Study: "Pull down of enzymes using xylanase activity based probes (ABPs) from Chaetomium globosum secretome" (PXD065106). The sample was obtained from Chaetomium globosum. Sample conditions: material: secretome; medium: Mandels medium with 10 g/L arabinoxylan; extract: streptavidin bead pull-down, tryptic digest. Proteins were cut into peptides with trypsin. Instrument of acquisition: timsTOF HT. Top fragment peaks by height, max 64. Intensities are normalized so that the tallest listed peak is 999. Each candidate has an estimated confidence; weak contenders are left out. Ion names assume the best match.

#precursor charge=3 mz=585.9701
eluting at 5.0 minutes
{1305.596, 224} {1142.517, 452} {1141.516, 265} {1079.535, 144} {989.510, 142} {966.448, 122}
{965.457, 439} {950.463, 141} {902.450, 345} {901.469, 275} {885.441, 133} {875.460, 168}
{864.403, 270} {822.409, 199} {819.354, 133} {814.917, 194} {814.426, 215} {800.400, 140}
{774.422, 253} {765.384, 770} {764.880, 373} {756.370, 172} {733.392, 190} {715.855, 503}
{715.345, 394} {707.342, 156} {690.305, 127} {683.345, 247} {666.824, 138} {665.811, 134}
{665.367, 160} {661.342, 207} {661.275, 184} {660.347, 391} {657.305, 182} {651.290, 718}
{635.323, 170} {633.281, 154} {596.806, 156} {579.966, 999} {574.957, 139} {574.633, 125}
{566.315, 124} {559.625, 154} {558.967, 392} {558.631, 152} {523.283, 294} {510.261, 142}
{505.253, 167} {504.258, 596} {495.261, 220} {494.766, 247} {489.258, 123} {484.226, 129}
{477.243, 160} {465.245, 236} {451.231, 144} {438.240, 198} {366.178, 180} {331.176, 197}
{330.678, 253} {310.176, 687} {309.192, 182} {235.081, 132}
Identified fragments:
ion	m/z
y2	310.176
y4	504.258
y5	651.290
y7	864.403
y8	965.457
y11++	665.811
y12++	715.345
y13++	764.880
y14++	814.426
y7-CH4SO	800.400
y11-NH3++	657.305
y12-CH4SO++	683.345
y13-NH3++	756.370
b3-H2O	309.192
b5-H2O	523.283
b6-H2O	660.347
b6-NH3	661.342
b6-H2O++	330.678
b7-NH3	774.422
b8-NH3	875.460
b8-NH3++	438.240
b9-NH3	989.510
b9-H2O++	494.766
b9-NH3++	495.261
precursor-H2O+++	579.966
DHI internal	366.178
VVDH internal	451.231
VDHI internal	465.245
Suggested sequence: QVVVDHITNVM(ox)GHYK
Conf.: 99%
Modified residues: oxidation on M11; Formula: C77H122N22O23S; Monoisotopic mass: 1754.8774 Da; Matched intensity: 54%; Source protein: Beta-xylanase (CHGG_03680, Q2H7X4); Organism: Chaetomium globosum; Stretches of unproven order: D5-I7, N9-V10, G12-H13, Y14-K15